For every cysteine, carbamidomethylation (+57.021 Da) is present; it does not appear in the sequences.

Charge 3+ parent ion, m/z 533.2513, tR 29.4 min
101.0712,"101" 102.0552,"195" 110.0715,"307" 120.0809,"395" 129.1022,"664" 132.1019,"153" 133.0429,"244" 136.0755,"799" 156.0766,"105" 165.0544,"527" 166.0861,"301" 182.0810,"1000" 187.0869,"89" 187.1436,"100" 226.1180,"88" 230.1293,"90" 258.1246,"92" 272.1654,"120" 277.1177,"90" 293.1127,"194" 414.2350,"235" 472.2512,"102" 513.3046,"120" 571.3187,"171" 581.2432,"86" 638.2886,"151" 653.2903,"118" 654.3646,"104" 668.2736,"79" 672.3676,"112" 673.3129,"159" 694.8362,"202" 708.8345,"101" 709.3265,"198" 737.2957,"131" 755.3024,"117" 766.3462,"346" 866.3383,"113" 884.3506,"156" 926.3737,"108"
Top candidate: SDRIVTCGADRNAY
Assignment confidence: 99%
Other possibilities: nothing close
Modified residues: only the fixed ones
Theoretical neutral mass: 1596.7315 Da
Precursor error: +0.4 ppm
Bond coverage: 8 of 13
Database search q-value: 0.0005
Peptide ends: one end was not made by the enzyme
Marked peaks: y1+ at 182.0810, Y immonium at 136.0755, y7+ at 766.3462, C(cam) immonium at 133.0429, y6+ at 709.3265, b5+ at 571.3187, b12++ at 673.3129, y5+ at 638.2886, b6+ at 672.3676, y8+ at 926.3737, b4+ at 472.2512, b13++ at 708.8345

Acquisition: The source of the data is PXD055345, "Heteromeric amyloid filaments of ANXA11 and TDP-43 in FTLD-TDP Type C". Sample: Homo sapiens. Sample details: material: prefrontal cortex, sarkosyl-insoluble filament extract; clinical group: FTLD-TDP type C; extract: sarkosyl-insoluble, chymotrypsin digest; fraction: 1. The proteins underwent chymotrypsin digestion. Instrument and fragmentation method: Q Exactive Plus, HCD.